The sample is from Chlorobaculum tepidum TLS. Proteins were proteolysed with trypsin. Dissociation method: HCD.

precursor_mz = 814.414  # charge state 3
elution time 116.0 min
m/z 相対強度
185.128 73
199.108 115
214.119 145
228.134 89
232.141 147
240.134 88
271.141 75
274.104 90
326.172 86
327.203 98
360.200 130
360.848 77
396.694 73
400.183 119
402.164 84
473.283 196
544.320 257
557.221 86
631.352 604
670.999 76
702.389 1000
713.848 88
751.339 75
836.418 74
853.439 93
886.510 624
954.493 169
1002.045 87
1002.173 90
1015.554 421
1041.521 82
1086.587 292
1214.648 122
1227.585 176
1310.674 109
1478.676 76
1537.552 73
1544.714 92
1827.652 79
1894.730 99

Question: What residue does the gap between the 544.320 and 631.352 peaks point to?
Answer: A gap of 87.032 fits serine (S), residue mass 87.032.

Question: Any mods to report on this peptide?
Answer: No modifications to list.

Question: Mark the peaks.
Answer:
- 185.128: int. AI
- 214.119: b2
- 232.141: y2
- 271.141: b3
- 274.104: int. SGE
- 326.172: int. PDI
- 360.200: y3
- 400.183: b4
- 402.164: int. SGEQ
- 473.283: y4
- 544.320: y5
- 631.352: y6
- 702.389: y7
- 713.848: b14^2+
- 836.418: b8-17
- 853.439: b8
- 886.510: y9
- 954.493: b9
- 1015.554: y10
- 1041.521: b10
- 1086.587: y11
- 1214.648: y12
- 1227.585: b12

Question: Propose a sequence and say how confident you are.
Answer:
  VNGEKPDITSGEQAEAIASAIQGR [0.99]

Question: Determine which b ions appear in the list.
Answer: b2, b3, b4, b8, b9, b10, b12 and b14.

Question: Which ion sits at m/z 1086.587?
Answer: Assignment for m/z 1086.587: y11, i.e. the last 11 residues (AEAIASAIQGR), charge 1+.